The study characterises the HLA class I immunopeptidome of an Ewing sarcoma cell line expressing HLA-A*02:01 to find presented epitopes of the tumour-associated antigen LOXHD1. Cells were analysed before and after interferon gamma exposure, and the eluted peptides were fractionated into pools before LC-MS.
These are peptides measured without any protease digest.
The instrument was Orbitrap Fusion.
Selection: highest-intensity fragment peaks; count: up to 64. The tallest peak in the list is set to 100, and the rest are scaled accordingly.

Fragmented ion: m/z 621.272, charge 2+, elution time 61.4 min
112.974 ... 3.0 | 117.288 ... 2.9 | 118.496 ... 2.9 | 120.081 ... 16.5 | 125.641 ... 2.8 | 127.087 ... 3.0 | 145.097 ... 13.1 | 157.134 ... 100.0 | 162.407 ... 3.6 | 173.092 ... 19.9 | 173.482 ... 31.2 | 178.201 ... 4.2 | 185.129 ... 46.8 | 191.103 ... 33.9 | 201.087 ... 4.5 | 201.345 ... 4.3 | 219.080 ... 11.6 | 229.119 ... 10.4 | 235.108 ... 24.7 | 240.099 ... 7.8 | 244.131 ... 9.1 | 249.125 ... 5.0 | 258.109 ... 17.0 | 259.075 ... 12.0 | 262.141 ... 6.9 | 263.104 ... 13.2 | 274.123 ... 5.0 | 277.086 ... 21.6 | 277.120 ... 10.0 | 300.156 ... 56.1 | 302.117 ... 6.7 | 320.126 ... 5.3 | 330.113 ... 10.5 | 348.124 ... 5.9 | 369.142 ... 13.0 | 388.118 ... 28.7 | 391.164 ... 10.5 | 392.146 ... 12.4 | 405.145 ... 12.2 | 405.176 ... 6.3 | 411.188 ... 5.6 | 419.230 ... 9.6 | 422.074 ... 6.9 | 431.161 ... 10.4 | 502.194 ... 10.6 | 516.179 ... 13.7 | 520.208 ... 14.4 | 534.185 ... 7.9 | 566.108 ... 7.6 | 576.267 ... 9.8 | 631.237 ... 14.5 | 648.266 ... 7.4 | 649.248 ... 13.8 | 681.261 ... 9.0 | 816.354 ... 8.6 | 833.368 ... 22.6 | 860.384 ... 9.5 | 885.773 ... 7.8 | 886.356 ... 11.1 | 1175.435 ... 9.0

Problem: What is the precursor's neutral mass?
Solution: 1240.529 Da, i.e. (m/z − 1.00728) × 2.

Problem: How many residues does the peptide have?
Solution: It contains 11 residues.

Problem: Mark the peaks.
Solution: 191.103 y2; 262.141 y3; 185.129 b2; 300.156 b3; 576.267 b5; 833.368 b7; 173.092 y2-H2O; 244.131 y3-H2O; 391.164 y4-H2O; 520.208 y5-H2O; 648.266 y6-H2O; 649.248 y6-NH3; 157.134 a2; 219.080 internal-M[Oxidation]A; 229.119 internal-LD; 235.108 internal-DF-CO; 240.099 internal-EQ-H2O; 249.125 internal-FE-CO; 258.109 internal-EQ; 259.075 internal-EM[Oxidation]-H2O; 263.104 internal-DF; 277.086 internal-EM[Oxidation]; 277.120 internal-FE; 302.117 internal-M[Oxidation]AT-H2O; 320.126 internal-M[Oxidation]AT; 330.113 internal-EM[Oxidation]A-H2O; 348.124 internal-EM[Oxidation]A; 392.146 internal-DFE; 405.145 internal-QEM[Oxidation]; 405.176 internal-FEQ; 534.185 internal-EQEM[Oxidation]; 120.081 immonium F

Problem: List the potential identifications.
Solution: ALDFEQEM[Oxidation]ATA (0.99)

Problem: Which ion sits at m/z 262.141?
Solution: m/z 262.141 is labelled y3, which refers to the last 3 residues (ATA), charge 1+.